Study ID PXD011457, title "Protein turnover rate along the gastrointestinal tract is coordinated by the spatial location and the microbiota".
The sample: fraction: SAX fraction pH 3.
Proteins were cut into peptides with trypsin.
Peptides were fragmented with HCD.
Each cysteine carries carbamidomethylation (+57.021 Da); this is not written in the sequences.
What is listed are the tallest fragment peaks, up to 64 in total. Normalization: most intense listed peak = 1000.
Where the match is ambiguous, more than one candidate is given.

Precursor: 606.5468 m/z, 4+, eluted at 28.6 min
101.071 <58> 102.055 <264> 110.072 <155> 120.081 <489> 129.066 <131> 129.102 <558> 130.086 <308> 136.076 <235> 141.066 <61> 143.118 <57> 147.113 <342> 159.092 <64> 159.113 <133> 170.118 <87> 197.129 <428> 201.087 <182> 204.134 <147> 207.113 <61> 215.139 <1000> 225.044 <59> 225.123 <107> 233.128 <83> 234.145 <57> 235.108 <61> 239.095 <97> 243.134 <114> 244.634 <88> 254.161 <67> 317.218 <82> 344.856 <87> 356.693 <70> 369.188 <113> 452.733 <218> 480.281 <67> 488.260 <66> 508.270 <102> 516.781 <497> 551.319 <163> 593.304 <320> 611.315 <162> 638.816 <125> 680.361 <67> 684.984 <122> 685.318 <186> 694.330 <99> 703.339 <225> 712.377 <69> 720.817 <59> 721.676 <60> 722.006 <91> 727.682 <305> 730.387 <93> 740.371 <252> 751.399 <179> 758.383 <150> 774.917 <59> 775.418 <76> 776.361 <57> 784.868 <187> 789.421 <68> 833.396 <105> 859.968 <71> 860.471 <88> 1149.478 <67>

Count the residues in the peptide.
The peptide has 20 residues.

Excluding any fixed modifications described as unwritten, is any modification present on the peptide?
Modifications to report: none.

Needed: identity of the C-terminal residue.
K, that is, lysine.

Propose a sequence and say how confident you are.
ELPRDFPYEEDSRPRSQSSK
Confidence: 0.99

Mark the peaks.
imm. Q 101.071
a1 102.055
imm. F 120.081
y1-H2O 129.102
y1-NH3 130.086
imm. Y 136.076
y1 147.113
a2 215.139
y4 2+ 225.123
y2 234.145
b2 243.134
internal PR 254.161
y9 3+ 344.856
internal PRD 369.188
y9-NH3 2+ 508.270
y9 2+ 516.781
b5-H2O 593.304
b5 611.315
y11 2+ 638.816
y12-H2O 2+ 694.330
y12 2+ 703.339
y18 3+ 727.682
a6 730.387
b6-H2O 740.371
b6 758.383
y13-NH3 2+ 776.361
y13 2+ 784.868
y7 789.421
y14 2+ 833.396

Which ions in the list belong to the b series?
b2, b5 and b6.

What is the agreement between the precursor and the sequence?
+2.8 ppm, based on a calculated m/z of 606.5451.

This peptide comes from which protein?
Splicing factor 45 (Rbm17, Q8JZX4), residues 187 to 206.

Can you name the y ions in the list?
y1, y2, y4, y7, y9, y11, y12, y13, y14 and y18.